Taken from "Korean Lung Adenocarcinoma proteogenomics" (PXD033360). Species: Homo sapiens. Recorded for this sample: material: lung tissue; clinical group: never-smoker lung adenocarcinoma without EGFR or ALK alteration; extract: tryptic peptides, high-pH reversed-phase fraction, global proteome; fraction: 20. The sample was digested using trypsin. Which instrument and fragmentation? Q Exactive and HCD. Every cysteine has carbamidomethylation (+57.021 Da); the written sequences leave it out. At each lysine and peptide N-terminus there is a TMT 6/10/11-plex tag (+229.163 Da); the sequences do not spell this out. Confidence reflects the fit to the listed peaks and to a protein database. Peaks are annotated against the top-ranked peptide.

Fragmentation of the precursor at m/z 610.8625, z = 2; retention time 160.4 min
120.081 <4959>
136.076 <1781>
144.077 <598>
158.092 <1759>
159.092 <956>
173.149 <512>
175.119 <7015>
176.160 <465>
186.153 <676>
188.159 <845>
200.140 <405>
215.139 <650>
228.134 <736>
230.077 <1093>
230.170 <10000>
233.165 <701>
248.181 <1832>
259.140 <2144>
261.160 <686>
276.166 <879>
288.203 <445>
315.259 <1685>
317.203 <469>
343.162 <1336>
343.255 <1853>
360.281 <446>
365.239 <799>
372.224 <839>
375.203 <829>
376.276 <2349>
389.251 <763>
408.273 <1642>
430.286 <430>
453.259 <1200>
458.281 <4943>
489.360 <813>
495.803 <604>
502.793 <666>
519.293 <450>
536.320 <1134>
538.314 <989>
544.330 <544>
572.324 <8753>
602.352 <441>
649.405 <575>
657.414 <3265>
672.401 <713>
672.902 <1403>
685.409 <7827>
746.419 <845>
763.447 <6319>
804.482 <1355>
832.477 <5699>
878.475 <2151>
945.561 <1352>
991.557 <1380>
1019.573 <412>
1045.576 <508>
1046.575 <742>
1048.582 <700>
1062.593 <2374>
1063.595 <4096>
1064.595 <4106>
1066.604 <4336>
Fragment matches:
| m/z | ion |
|---|---|
| 230.170 | intact tag |
| 572.324 | b3 |
| 685.409 | b4 |
| 175.119 | y1 |
| 763.447 | y6 |
| 832.477 | b5 |
| 120.081 | immonium F |
| 458.281 | b2 |
| 657.414 | a4 |
| 878.475 | y7 |
| 259.140 | y2-NH3 |
| 343.255 | b1 |
| 158.092 | y1-NH3 |
| 315.259 | a1 |
| 804.482 | a5 |
| 945.561 | b6 |
| 343.162 | int. DNI |
| 536.320 | y4 |
| 230.077 | int. DN |
| 276.166 | y2 |
| 746.419 | y6-NH3 |
| 372.224 | y3-NH3 |
| 375.203 | int. NIF |
| 389.251 | y3 |
| 228.134 | int. NI |
| 233.165 | int. IF-CO |
| 261.160 | int. IF |
| 215.139 | int. LT |
| 649.405 | y5 |
| 544.330 | a3 |
| 519.293 | y4-NH3 |
| 602.352 | parent-NH3++ |
| 430.286 | a2 |
| 200.140 | int. NI-CO |
Ranked matches: {"LDNIFLTR": "99%"}
Modified residues: only the fixed ones
Theoretical neutral mass: 1219.7128 Da
Precursor mass error: -1.9 ppm
Cleavages seen: 7 of 7
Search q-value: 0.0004
Protein match: Zinc phosphodiesterase ELAC protein 2 (ELAC2, Q9BQ52)
Protein positions: 105-112
Organism: Homo sapiens
Stretches of unproven order: none